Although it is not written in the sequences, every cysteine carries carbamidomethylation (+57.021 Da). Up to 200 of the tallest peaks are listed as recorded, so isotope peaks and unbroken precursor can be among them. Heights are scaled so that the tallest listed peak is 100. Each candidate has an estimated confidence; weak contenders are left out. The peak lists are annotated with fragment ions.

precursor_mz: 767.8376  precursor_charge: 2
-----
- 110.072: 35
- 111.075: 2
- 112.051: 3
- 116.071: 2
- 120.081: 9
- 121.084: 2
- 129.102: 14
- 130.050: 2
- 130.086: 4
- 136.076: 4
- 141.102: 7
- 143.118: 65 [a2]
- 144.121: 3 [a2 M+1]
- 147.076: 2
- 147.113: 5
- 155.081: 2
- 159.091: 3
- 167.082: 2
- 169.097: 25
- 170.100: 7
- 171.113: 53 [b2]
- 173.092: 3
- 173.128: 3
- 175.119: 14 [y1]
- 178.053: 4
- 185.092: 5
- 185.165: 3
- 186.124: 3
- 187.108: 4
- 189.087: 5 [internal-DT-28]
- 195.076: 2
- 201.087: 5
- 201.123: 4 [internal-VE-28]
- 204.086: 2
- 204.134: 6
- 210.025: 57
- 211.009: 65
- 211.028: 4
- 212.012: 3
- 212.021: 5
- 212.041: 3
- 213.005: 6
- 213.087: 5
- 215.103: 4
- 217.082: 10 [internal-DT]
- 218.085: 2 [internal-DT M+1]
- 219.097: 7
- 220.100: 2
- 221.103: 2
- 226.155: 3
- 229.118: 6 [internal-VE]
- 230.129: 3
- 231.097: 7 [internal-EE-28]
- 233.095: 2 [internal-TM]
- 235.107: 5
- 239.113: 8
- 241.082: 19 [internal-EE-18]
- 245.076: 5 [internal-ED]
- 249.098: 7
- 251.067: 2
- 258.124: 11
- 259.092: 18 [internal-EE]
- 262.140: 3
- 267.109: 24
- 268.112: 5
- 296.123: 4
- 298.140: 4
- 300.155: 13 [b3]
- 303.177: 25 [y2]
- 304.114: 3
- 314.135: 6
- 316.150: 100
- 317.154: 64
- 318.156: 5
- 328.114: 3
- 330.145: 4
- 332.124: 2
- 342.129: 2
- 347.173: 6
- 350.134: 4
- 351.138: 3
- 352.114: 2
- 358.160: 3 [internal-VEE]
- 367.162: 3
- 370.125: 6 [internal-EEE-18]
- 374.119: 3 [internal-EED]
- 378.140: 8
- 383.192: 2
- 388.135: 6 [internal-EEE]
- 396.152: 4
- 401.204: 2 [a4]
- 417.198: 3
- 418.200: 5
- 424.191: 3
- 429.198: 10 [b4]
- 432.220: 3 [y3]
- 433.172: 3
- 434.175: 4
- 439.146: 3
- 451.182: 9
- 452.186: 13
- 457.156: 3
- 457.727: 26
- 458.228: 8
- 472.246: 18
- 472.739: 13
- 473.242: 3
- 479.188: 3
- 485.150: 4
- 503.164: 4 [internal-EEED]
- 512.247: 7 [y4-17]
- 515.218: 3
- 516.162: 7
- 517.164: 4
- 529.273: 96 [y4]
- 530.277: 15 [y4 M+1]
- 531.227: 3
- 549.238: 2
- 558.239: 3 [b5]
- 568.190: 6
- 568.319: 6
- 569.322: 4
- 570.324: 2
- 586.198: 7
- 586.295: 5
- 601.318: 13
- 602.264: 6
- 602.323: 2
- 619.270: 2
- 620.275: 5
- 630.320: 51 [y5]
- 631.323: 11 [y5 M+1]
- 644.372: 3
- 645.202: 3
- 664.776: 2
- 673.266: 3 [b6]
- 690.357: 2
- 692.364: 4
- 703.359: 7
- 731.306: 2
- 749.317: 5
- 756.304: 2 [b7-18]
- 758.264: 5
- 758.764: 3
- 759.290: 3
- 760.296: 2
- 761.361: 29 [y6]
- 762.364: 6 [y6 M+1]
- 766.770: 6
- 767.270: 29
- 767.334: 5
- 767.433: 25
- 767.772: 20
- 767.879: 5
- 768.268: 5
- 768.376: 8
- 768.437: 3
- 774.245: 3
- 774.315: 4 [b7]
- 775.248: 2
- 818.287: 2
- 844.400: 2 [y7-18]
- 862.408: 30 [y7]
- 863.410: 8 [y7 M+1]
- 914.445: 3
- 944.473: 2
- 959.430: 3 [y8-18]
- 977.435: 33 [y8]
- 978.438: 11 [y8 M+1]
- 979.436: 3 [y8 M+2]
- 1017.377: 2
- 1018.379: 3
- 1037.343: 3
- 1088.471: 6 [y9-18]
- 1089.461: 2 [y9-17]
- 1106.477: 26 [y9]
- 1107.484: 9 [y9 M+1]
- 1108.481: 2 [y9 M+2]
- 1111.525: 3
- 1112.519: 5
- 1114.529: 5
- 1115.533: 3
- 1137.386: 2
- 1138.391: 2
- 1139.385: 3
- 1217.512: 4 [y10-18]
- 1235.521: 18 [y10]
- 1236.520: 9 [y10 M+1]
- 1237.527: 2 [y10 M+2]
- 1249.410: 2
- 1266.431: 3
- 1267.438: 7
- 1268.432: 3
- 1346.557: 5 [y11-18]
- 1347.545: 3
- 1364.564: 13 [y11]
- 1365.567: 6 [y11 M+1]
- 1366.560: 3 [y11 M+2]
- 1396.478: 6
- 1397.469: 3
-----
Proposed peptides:
- AVEEEDTMTPEQR (confidence 99%)
Chemical formula: C61H99N17O27S
Share of listed intensity explained: 40%
Bond coverage: 11 of 12
Observed mass: 1533.661 Da
Stretches of unproven order: A1-V2

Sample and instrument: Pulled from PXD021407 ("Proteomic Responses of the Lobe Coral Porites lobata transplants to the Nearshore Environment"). Species sampled: Porites lobata. The sample: material: coral fragment; extract: host S9 post-mitochondrial protein fraction, tryptic digest. Digested with trypsin. The spectra come from Q Exactive, and fragmentation was by HCD.